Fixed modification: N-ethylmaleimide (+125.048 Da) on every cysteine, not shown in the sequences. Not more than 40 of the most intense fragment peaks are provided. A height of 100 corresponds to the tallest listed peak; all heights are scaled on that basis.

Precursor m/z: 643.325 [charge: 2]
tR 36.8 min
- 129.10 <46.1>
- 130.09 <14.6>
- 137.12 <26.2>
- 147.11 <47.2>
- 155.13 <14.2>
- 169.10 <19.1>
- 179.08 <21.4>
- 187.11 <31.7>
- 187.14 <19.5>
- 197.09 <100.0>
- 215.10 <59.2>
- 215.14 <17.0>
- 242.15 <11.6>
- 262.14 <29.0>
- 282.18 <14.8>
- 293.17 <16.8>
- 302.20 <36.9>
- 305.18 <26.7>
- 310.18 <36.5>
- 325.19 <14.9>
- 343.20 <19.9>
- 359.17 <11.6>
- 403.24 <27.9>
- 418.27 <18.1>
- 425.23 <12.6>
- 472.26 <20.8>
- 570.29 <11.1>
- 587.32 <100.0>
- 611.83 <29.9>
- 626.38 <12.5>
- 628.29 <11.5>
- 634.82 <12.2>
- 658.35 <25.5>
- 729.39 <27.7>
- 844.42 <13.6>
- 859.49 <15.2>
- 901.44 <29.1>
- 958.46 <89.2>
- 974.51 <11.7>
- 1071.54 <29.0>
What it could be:
1. (+42.01)-ATLGGDAAPTNQK, leaning, 80%
Observed mass: 1284.635 Da
Fragment ions: 147.11 y1+, 587.32 y5+, 658.35 y6+, 729.39 y7+, 844.42 y8+, 901.44 y9+, 958.46 y10+, 1071.54 y11+, 215.10 b2+, 628.29 b7+, 129.10 y1-H2O+, 130.09 y1-NH3+, 472.26 y4-H2O+, 570.29 y5-NH3+, 197.09 b2-H2O+, 310.18 b3-H2O+, 187.11 a2+, 169.10 internal AP, 187.14 internal TL-CO, 215.14 internal TL

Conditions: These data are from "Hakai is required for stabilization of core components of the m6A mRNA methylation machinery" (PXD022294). Source species: Drosophila melanogaster. Recorded for this sample: strain: S2R+; material: cells; silac mix: Hakai knockdown (heavy) vs lacZ control knockdown (light), forward. Protein digestion was performed with trypsin. Spectra were acquired by HCD fragmentation; the instrument was Q Exactive Plus.